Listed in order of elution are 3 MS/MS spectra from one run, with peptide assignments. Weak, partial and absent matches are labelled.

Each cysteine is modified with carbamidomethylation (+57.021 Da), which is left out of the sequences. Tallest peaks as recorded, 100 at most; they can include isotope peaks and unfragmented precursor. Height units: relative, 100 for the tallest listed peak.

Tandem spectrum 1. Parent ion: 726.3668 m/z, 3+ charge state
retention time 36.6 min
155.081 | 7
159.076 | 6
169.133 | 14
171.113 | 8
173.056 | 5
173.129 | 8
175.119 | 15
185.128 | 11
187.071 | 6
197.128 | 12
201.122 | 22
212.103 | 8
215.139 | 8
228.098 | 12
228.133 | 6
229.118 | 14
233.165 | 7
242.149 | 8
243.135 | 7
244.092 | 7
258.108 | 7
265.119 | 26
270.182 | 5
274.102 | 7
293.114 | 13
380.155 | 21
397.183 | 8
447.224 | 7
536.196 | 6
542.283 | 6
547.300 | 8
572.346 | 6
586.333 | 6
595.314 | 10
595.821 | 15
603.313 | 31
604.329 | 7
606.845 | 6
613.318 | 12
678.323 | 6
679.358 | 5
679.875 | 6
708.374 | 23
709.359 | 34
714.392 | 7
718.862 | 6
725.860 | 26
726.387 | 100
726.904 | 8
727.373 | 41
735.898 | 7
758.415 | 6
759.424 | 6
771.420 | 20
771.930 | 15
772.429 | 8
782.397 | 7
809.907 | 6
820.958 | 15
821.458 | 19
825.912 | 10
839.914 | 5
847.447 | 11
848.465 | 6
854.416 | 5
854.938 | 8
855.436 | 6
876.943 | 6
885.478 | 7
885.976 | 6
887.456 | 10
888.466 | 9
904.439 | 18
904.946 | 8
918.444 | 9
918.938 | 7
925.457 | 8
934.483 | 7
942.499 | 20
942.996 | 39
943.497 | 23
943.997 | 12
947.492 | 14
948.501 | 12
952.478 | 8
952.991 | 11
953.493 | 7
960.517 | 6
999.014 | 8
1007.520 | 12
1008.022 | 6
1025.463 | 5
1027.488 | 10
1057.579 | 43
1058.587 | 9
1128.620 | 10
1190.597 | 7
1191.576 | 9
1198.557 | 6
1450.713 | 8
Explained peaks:
y(17)++ isotope	943.00
a(2)	265.12
y(17)++ 2nd isotope	943.50
y(14)++	771.42
y(17)++	942.50
y(15)++ isotope	821.46
y(1)	175.12
y(15)++	820.96
b(2)	293.11
y(17)++ 3rd isotope	944.00
y(8)	887.46
y(8) isotope	888.47
y(13)++	735.90
y(16)++	885.48
b(10)	1190.60
y(16)++ isotope	885.98
y(7) isotope	759.42
y(5)	572.35
b(4)	536.20
y(7)	758.42
y(12)++	679.36
Best hit: YENEVALRQSVEADINGLR via the M+1 peak
Conf.: 65%
Other contenders: YEN(+0.98)EVALRQSVEADINGLR, 25%
Measured neutral mass: 2176.079 Da (M+1 peak)

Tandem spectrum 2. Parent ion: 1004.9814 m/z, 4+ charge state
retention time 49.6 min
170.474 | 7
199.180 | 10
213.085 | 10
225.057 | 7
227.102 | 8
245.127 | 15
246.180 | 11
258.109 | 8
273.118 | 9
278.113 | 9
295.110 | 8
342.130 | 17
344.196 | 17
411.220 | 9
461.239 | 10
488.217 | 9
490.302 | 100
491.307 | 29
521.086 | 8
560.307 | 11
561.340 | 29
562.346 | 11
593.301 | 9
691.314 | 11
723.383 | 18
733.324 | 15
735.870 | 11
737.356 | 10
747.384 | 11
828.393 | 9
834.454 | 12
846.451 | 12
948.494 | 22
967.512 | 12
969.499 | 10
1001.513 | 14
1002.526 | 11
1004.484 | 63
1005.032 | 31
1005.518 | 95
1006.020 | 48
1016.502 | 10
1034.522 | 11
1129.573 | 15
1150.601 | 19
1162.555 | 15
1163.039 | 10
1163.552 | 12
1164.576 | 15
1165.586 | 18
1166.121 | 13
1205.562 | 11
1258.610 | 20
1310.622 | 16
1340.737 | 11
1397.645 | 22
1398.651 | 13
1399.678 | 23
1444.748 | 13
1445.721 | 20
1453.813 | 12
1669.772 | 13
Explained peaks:
y(4)	490.30
parent++++	1004.48
y(4) isotope	491.31
y(5)	561.34
y(12)	1397.65
y(8)	948.49
y(10)	1150.60
int(PDE)	342.13
int(PFV)	344.20
y(11)	1310.62
y(21)++	1162.56
b(10)	1001.51
y(15)	1669.77
y(12) isotope	1398.65
y(7)	834.45
y(2)	246.18
int(PTYVV)	560.31
y(5) isotope	562.35
int(PTYV)	461.24
int(SNA)	273.12
Best hit: GDIPTYVVGVNADLYNPDESIISNASCTTNCLAPFVK via the M+2 peak
Conf.: 35%
Other contenders: GDIPTYVVGVNADLYN(+0.98)PDESIISNASCTTNCLAPFVK via the M+1 peak, 25%; GDIPTYVVGVN(+0.98)ADLYNPDESIISNASCTTNCLAPFVK via the M+1 peak, 20%; GDIPTYVVGVNADLYNPDESIISN(+0.98)ASCTTNCLAPFVK via the M+1 peak, 10%
Measured neutral mass: 4015.896 Da (M+2 peak)

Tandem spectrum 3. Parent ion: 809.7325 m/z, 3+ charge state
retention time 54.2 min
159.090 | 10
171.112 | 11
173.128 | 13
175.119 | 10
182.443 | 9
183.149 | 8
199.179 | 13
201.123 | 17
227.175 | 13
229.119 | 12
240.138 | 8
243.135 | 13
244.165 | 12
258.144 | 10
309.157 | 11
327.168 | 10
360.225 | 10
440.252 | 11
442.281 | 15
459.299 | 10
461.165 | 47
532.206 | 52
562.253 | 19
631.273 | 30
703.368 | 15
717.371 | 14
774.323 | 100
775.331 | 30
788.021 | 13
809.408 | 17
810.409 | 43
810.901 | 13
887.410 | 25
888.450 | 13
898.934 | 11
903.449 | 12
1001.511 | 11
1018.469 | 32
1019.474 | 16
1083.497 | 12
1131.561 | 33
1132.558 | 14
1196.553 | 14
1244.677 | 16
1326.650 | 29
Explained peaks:
y(10)	1131.56
y(9)	1018.47
y(9) isotope	1019.47
b(10)	1196.55
y(6)	717.37
y(10) isotope	1132.56
b(2)	227.18
a(2)	199.18
b(9)	1083.50
y(8)	903.45
y(3)	360.23
y(4)	459.30
Best hit: IIGFDEYMNLVLDDAEEVNVK via the M+1 peak
Conf.: 90%
Explained intensity: 23%
Cleavages seen: 9 of 20
Measured neutral mass: 2426.176 Da (M+1 peak)

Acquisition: Material from Nicotiana benthamiana was analysed. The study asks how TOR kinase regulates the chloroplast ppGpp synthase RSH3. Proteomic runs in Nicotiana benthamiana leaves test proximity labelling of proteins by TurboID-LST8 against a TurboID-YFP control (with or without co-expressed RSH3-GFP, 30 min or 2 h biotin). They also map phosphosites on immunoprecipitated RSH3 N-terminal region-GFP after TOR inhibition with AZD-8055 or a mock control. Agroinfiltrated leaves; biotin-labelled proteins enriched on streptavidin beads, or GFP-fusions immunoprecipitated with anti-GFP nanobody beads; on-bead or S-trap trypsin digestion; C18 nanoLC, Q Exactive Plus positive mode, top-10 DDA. Protein digestion was performed with trypsin. Fragmentation | HCD.